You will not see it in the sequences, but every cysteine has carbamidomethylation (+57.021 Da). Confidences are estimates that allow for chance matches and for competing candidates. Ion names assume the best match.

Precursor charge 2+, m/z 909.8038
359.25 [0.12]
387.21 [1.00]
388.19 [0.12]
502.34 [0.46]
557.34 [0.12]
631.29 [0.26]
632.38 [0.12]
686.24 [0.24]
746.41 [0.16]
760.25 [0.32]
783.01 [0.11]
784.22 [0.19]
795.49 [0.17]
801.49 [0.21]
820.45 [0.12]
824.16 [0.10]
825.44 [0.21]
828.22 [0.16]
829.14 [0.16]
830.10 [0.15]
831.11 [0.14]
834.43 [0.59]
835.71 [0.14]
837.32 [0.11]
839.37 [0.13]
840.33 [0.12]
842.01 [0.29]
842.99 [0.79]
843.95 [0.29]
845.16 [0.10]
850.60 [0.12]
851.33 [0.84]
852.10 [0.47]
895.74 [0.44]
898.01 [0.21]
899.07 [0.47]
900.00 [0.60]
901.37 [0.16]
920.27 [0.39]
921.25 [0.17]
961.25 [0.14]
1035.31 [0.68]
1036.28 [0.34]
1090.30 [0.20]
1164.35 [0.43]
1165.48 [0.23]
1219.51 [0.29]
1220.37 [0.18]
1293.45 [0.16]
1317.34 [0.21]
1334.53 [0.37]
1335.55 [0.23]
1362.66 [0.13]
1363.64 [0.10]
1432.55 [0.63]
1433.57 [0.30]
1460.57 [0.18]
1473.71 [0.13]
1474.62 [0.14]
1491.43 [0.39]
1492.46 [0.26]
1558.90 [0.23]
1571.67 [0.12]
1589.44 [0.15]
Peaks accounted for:
| m/z | ion |
|---|---|
| 387.21 | y3 |
| 502.34 | y4 |
| 631.29 | y5 |
| 760.25 | y6 |
| 920.27 | y7 |
| 1035.31 | y8 |
| 1164.35 | y9 |
| 1293.45 | y10 |
| 1460.57 | y11 |
| 1589.44 | y12 |
| 795.49 | y12++ |
| 359.25 | b3 |
| 784.22 | b6 |
| 899.07 | b7 |
| 1317.34 | b10 |
| 1432.55 | b11 |
| 1491.43 | y12-H3PO4 |
| 746.41 | y12-H3PO4++ |
| 557.34 | b5-H3PO4 |
| 686.24 | b6-H3PO4 |
| 961.25 | b8-H3PO4 |
| 1090.30 | b9-H3PO4 |
| 1219.51 | b10-H3PO4 |
| 1334.53 | b11-H3PO4 |
| 388.19 | y3 isotope |
| 632.38 | y5 isotope |
| 921.25 | y7 isotope |
| 1036.28 | y8 isotope |
| 1165.48 | y9 isotope |
| 1220.37 | b10-H3PO4 isotope |
| 1335.55 | b11-H3PO4 isotope |
| 1433.57 | b11 isotope |
| 1492.46 | y12-H3PO4 isotope |
Rank 1: TQES[+79.9663]EEDCEEDPDR
Probability: 98%
Mods: phosphorylation on S4; Precursor error: -0.2 ppm; Cleavages seen: 10 of 13; Protein: Presenilin-2 (Psen2, Q61144); Organism: Mus musculus

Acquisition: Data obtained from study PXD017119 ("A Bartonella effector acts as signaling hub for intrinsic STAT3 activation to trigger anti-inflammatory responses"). The biological source of the sample is Mus musculus. Recorded on LTQ Orbitrap Elite. The fragment scans are low resolution (about ±0.5 m/z).